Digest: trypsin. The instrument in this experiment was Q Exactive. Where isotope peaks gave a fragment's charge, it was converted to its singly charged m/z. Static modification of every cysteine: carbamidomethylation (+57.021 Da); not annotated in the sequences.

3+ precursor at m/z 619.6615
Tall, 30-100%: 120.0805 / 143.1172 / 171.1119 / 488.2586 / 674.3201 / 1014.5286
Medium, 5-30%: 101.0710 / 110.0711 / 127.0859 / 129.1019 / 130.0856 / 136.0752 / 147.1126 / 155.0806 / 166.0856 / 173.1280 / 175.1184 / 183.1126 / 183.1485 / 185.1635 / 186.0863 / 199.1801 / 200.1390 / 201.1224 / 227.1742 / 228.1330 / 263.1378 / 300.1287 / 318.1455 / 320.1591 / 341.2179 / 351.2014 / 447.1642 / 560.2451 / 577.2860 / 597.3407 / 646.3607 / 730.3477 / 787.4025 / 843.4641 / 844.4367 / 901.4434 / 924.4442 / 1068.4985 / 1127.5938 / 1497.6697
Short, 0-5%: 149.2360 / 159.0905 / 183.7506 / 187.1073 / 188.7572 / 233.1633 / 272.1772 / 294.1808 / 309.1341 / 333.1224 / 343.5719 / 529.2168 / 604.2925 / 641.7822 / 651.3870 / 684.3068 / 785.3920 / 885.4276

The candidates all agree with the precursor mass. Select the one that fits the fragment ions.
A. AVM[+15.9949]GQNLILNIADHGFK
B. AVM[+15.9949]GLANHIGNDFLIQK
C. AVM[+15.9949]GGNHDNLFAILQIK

Answer A: AVM[+15.9949]GQNLILNIADHGFK.

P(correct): 99%
Fragment assignments:
147.11 → y1
294.18 → y2
351.20 → y3
488.26 → y4
674.32 → y6
787.40 → y7
901.44 → y8
1014.53 → y9
171.11 → b2
318.15 → b3
730.35 → b7
129.10 → y1-H2O
130.09 → y1-NH3
143.12 → a2
186.09 → internal GQ
199.18 → internal LI-CO
200.14 → internal NL-CO
227.17 → internal LI
228.13 → internal NL
300.13 → internal GQN
333.12 → internal M[+15.9949]GQ
341.22 → internal NLI
447.16 → internal M[+15.9949]GQN
101.07 → imm. Q
110.07 → imm. H
120.08 → imm. F